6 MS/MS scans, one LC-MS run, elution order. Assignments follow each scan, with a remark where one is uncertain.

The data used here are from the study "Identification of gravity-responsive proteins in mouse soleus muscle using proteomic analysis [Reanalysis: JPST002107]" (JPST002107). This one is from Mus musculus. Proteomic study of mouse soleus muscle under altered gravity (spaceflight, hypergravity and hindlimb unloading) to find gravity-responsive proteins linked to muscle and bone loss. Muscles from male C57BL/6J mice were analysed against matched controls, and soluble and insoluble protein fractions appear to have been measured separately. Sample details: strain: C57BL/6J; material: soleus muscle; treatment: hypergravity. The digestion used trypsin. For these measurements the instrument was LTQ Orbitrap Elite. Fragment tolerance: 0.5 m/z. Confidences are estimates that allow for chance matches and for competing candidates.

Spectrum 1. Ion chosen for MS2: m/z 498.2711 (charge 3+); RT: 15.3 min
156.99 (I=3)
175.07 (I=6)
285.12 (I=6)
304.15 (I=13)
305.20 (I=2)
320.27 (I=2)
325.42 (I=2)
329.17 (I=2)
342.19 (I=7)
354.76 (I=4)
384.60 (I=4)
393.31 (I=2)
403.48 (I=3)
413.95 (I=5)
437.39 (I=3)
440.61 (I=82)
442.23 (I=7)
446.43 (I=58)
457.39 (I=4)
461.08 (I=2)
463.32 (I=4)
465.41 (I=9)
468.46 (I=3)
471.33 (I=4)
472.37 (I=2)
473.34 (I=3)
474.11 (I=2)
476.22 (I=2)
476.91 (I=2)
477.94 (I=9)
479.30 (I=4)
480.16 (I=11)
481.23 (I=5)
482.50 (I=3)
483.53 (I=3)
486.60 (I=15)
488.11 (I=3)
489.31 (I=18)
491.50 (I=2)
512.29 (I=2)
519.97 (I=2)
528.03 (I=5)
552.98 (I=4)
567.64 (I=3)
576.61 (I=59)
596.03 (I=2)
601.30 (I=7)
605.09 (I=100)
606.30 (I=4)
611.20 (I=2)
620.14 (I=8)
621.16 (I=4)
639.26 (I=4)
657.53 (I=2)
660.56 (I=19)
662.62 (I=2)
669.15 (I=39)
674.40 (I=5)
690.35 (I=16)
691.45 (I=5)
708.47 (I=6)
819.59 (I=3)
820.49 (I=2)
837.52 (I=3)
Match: GVQGPP(+15.99)GPTGKP(+15.99)GRR
Reliability: 55%
Close rivals: GVQGP(+15.99)P(+15.99)GPTGKPGRR, 5%
Observed mass: 1491.791 Da
Peak labels, assuming the first:
156.99 (I=3) ?
175.07 (I=6) y1+
285.12 (I=6) b3+
304.15 (I=13) ?
305.20 (I=2) ?
320.27 (I=2) ?
325.42 (I=2) ?
329.17 (I=2) ?
342.19 (I=7) b4+
354.76 (I=4) ?
384.60 (I=4) ?
393.31 (I=2) ?
403.48 (I=3) ?
413.95 (I=5) ?
437.39 (I=3) ?
440.61 (I=82) ?
442.23 (I=7) ?
446.43 (I=58) y13+++
457.39 (I=4) ?
461.08 (I=2) ?
463.32 (I=4) ?
465.41 (I=9) ?
468.46 (I=3) ?
471.33 (I=4) y9++
472.37 (I=2) ?
473.34 (I=3) ?
474.11 (I=2) ?
476.22 (I=2) ?
476.91 (I=2) ?
477.94 (I=9) ?
479.30 (I=4) ?
480.16 (I=11) ?
481.23 (I=5) ?
482.50 (I=3) ?
483.53 (I=3) ?
486.60 (I=15) ?
488.11 (I=3) ?
489.31 (I=18) ?
491.50 (I=2) ?
512.29 (I=2) ?
519.97 (I=2) ?
528.03 (I=5) ?
552.98 (I=4) ?
567.64 (I=3) ?
576.61 (I=59) y11++
596.03 (I=2) ?
601.30 (I=7) ?
605.09 (I=100) y12++
606.30 (I=4) ?
611.20 (I=2) ?
620.14 (I=8) ?
621.16 (I=4) ?
639.26 (I=4) ?
657.53 (I=2) ?
660.56 (I=19) ?
662.62 (I=2) ?
669.15 (I=39) y13++
674.40 (I=5) ?
690.35 (I=16) ?
691.45 (I=5) ?
708.47 (I=6) ?
819.59 (I=3) ?
820.49 (I=2) ?
837.52 (I=3) ?

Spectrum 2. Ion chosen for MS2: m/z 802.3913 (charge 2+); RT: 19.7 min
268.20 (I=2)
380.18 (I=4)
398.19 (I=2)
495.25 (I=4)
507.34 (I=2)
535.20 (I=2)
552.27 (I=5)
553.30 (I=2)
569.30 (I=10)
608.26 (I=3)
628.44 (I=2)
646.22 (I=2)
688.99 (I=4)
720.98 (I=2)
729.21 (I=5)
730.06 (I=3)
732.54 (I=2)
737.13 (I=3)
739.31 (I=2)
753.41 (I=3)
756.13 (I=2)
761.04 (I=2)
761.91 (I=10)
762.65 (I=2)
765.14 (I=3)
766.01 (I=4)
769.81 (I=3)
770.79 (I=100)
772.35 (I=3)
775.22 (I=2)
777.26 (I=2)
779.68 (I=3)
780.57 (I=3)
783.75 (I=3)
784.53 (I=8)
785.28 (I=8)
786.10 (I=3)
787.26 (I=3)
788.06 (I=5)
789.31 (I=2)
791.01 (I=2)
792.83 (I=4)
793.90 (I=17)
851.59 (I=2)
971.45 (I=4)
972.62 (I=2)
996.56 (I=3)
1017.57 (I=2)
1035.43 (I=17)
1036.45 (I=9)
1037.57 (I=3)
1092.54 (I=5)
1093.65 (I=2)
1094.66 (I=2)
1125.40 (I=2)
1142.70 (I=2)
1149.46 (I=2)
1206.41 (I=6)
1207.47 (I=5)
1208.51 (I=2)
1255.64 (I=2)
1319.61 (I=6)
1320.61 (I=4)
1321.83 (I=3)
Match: (+57.02)-KVLGNPSNEEM(+15.99)NAK
Reliability: 45%
Close rivals: K(+57.02)VLGNPSNEEM(+15.99)NAK, 30%
Observed mass: 1602.768 Da
Peak labels, assuming the first:
268.20 (I=2) b2-NH3+
380.18 (I=4) b3-H2O+
398.19 (I=2) b3+
495.25 (I=4) ?
507.34 (I=2) ?
535.20 (I=2) ?
552.27 (I=5) b5-NH3+
553.30 (I=2) b5-NH3+ isotope
569.30 (I=10) b5+
608.26 (I=3) y5+
628.44 (I=2) ?
646.22 (I=2) ?
688.99 (I=4) ?
720.98 (I=2) ?
729.21 (I=5) ?
730.06 (I=3) ?
732.54 (I=2) ?
737.13 (I=3) y6+
739.31 (I=2) ?
753.41 (I=3) b7+
756.13 (I=2) ?
761.04 (I=2) ?
761.91 (I=10) ?
762.65 (I=2) ?
765.14 (I=3) ?
766.01 (I=4) ?
769.81 (I=3) ?
770.79 (I=100) ?
772.35 (I=3) ?
775.22 (I=2) ?
777.26 (I=2) ?
779.68 (I=3) ?
780.57 (I=3) ?
783.75 (I=3) ?
784.53 (I=8) ?
785.28 (I=8) ?
786.10 (I=3) ?
787.26 (I=3) ?
788.06 (I=5) ?
789.31 (I=2) ?
791.01 (I=2) ?
792.83 (I=4) ?
793.90 (I=17) ?
851.59 (I=2) ?
971.45 (I=4) ?
972.62 (I=2) ?
996.56 (I=3) b9+
1017.57 (I=2) ?
1035.43 (I=17) y9+
1036.45 (I=9) y9+ isotope
1037.57 (I=3) ?
1092.54 (I=5) ?
1093.65 (I=2) ?
1094.66 (I=2) ?
1125.40 (I=2) b10+
1142.70 (I=2) ?
1149.46 (I=2) y10+
1206.41 (I=6) y11+
1207.47 (I=5) y11+ isotope
1208.51 (I=2) ?
1255.64 (I=2) b11-NH3+
1319.61 (I=6) y12+
1320.61 (I=4) y12+ isotope
1321.83 (I=3) ?

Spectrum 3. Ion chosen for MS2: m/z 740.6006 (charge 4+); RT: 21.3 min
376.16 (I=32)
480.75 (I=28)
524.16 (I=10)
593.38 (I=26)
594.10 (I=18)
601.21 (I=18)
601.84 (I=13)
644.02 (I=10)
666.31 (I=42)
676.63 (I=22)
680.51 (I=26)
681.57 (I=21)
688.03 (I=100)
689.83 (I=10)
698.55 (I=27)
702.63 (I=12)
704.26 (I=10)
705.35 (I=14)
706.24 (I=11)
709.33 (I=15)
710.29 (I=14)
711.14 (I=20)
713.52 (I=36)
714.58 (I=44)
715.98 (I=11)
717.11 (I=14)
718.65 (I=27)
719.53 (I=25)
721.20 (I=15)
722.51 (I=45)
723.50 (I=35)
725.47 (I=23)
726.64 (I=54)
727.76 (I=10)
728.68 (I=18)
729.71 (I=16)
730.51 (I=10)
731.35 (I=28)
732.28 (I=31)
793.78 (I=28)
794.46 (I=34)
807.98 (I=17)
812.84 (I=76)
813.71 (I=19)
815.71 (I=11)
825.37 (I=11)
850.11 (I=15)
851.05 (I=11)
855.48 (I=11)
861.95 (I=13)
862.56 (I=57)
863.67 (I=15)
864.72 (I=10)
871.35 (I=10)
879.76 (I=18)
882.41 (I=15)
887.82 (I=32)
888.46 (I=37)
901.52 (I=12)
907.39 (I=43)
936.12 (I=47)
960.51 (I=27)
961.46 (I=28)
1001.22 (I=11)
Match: GPSGPQGPSGPP(+15.99)GPKGNSGEP(+15.99)GAP(+15.99)GNKGDTGAK
Reliability: 15%
Close rivals: GPSGPQGPSGPP(+15.99)GP(+15.99)KGNSGEPGAP(+15.99)GNKGDTGAK, 10%
Observed mass: 2958.373 Da
Peak labels, assuming the first:
376.16 (I=32) y4+
480.75 (I=28) ?
524.16 (I=10) b6+
593.38 (I=26) ?
594.10 (I=18) ?
601.21 (I=18) ?
601.84 (I=13) ?
644.02 (I=10) ?
666.31 (I=42) ?
676.63 (I=22) ?
680.51 (I=26) ?
681.57 (I=21) ?
688.03 (I=100) ?
689.83 (I=10) ?
698.55 (I=27) ?
702.63 (I=12) ?
704.26 (I=10) ?
705.35 (I=14) ?
706.24 (I=11) ?
709.33 (I=15) ?
710.29 (I=14) ?
711.14 (I=20) ?
713.52 (I=36) y23+++
714.58 (I=44) ?
715.98 (I=11) ?
717.11 (I=14) ?
718.65 (I=27) ?
719.53 (I=25) ?
721.20 (I=15) ?
722.51 (I=45) ?
723.50 (I=35) ?
725.47 (I=23) ?
726.64 (I=54) ?
727.76 (I=10) ?
728.68 (I=18) ?
729.71 (I=16) ?
730.51 (I=10) ?
731.35 (I=28) ?
732.28 (I=31) ?
793.78 (I=28) ?
794.46 (I=34) ?
807.98 (I=17) ?
812.84 (I=76) y27+++
813.71 (I=19) ?
815.71 (I=11) b19++
825.37 (I=11) ?
850.11 (I=15) ?
851.05 (I=11) ?
855.48 (I=11) ?
861.95 (I=13) ?
862.56 (I=57) ?
863.67 (I=15) ?
864.72 (I=10) ?
871.35 (I=10) ?
879.76 (I=18) ?
882.41 (I=15) ?
887.82 (I=32) y19++ or y29+++
888.46 (I=37) ?
901.52 (I=12) ?
907.39 (I=43) ?
936.12 (I=47) y20++ or y31+++
960.51 (I=27) y10+
961.46 (I=28) ?
1001.22 (I=11) ?

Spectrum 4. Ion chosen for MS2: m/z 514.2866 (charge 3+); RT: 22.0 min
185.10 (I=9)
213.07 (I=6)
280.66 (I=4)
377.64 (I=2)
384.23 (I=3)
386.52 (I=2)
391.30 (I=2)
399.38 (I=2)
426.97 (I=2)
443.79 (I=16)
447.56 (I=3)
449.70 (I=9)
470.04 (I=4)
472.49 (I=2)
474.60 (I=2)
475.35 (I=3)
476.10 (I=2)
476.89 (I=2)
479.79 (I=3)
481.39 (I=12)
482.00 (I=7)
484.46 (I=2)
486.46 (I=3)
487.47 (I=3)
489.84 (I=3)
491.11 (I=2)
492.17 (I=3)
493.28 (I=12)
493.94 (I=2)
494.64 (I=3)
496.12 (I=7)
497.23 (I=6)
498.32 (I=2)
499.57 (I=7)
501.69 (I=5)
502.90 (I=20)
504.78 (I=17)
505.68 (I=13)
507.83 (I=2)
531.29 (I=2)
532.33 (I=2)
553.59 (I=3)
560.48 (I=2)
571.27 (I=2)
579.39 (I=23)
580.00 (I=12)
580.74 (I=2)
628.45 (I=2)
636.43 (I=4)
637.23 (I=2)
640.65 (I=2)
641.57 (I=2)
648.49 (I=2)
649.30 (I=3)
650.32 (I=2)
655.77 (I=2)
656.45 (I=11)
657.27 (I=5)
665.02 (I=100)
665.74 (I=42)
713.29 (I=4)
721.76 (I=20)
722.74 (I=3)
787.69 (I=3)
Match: unknown
Observed mass: 1539.838 Da

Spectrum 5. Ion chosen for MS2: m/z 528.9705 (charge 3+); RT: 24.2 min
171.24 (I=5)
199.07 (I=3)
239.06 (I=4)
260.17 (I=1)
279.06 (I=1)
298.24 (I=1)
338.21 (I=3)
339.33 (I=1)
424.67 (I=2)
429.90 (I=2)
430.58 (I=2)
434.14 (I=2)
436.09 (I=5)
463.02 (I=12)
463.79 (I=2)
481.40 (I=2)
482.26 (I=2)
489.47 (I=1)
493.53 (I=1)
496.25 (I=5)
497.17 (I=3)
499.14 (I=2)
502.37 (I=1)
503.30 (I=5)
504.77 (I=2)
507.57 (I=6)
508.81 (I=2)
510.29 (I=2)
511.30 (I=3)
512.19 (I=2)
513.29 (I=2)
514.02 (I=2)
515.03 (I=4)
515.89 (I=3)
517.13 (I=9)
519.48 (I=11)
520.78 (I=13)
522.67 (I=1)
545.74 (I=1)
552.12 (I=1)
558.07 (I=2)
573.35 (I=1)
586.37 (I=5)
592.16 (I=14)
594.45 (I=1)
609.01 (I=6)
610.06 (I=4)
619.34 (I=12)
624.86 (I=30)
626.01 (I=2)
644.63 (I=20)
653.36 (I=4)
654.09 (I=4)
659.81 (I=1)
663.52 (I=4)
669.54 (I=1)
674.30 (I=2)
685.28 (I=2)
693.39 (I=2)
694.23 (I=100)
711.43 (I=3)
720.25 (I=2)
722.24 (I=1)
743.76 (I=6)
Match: VVVAADKAKE(+57.02)QELK
Reliability: 25%
Close rivals: VVVAADK(+57.02)AKEQELK, 20%; VVVAADKAK(+57.02)EQELK, 15%
Observed mass: 1583.890 Da
Peak labels, assuming the first:
171.24 (I=5) a2+
199.07 (I=3) b2+
239.06 (I=4) ?
260.17 (I=1) ?
279.06 (I=1) ?
298.24 (I=1) ?
338.21 (I=3) ?
339.33 (I=1) ?
424.67 (I=2) ?
429.90 (I=2) ?
430.58 (I=2) ?
434.14 (I=2) ?
436.09 (I=5) ?
463.02 (I=12) y12+++
463.79 (I=2) ?
481.40 (I=2) ?
482.26 (I=2) ?
489.47 (I=1) ?
493.53 (I=1) ?
496.25 (I=5) ?
497.17 (I=3) ?
499.14 (I=2) ?
502.37 (I=1) ?
503.30 (I=5) ?
504.77 (I=2) ?
507.57 (I=6) ?
508.81 (I=2) ?
510.29 (I=2) ?
511.30 (I=3) ?
512.19 (I=2) ?
513.29 (I=2) ?
514.02 (I=2) ?
515.03 (I=4) ?
515.89 (I=3) ?
517.13 (I=9) y4+
519.48 (I=11) ?
520.78 (I=13) ?
522.67 (I=1) ?
545.74 (I=1) ?
552.12 (I=1) ?
558.07 (I=2) ?
573.35 (I=1) ?
586.37 (I=5) ?
592.16 (I=14) ?
594.45 (I=1) ?
609.01 (I=6) y10++
610.06 (I=4) ?
619.34 (I=12) ?
624.86 (I=30) ?
626.01 (I=2) ?
644.63 (I=20) y11++
653.36 (I=4) ?
654.09 (I=4) ?
659.81 (I=1) ?
663.52 (I=4) b12++
669.54 (I=1) ?
674.30 (I=2) ?
685.28 (I=2) ?
693.39 (I=2) ?
694.23 (I=100) y12++
711.43 (I=3) ?
720.25 (I=2) ?
722.24 (I=1) ?
743.76 (I=6) ?

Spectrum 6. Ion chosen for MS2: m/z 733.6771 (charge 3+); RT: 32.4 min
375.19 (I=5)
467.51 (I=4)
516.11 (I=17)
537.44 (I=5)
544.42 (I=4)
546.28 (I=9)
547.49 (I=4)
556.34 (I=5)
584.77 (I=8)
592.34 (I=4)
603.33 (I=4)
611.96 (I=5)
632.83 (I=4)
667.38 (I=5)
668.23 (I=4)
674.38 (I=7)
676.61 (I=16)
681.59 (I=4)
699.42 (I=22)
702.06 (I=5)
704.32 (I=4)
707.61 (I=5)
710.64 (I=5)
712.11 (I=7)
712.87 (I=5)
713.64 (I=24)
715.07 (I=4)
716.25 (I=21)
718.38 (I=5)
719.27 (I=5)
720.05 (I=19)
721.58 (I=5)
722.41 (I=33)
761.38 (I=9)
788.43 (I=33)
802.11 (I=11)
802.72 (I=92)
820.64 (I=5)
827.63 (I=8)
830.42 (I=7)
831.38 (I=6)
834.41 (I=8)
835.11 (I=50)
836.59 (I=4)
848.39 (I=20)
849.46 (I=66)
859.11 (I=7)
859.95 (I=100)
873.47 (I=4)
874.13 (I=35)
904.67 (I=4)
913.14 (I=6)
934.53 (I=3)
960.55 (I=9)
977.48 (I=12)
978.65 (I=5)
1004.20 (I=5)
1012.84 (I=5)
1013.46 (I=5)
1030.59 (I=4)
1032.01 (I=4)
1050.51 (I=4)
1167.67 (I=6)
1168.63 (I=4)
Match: QKYEESQSELESSQK(+43.01)EAR
Reliability: 40%
Observed mass: 2198.009 Da
Peak labels:
375.19 (I=5) y3+
467.51 (I=4) ?
516.11 (I=17) ?
537.44 (I=5) ?
544.42 (I=4) ?
546.28 (I=9) y4+
547.49 (I=4) ?
556.34 (I=5) ?
584.77 (I=8) ?
592.34 (I=4) ?
603.33 (I=4) ?
611.96 (I=5) b10++
632.83 (I=4) ?
667.38 (I=5) ?
668.23 (I=4) ?
674.38 (I=7) y5+
676.61 (I=16) b11++
681.59 (I=4) ?
699.42 (I=22) ?
702.06 (I=5) ?
704.32 (I=4) ?
707.61 (I=5) ?
710.64 (I=5) ?
712.11 (I=7) ?
712.87 (I=5) ?
713.64 (I=24) ?
715.07 (I=4) ?
716.25 (I=21) ?
718.38 (I=5) ?
719.27 (I=5) ?
720.05 (I=19) b12++
721.58 (I=5) ?
722.41 (I=33) ?
761.38 (I=9) y6+
788.43 (I=33) ?
802.11 (I=11) ?
802.72 (I=92) ?
820.64 (I=5) ?
827.63 (I=8) ?
830.42 (I=7) y7-H2O+
831.38 (I=6) ?
834.41 (I=8) ?
835.11 (I=50) ?
836.59 (I=4) ?
848.39 (I=20) y7+
849.46 (I=66) ?
859.11 (I=7) ?
859.95 (I=100) ?
873.47 (I=4) ?
874.13 (I=35) ?
904.67 (I=4) ?
913.14 (I=6) ?
934.53 (I=3) ?
960.55 (I=9) ?
977.48 (I=12) y8+
978.65 (I=5) y8+ isotope
1004.20 (I=5) ?
1012.84 (I=5) ?
1013.46 (I=5) ?
1030.59 (I=4) ?
1032.01 (I=4) ?
1050.51 (I=4) ?
1167.67 (I=6) ?
1168.63 (I=4) ?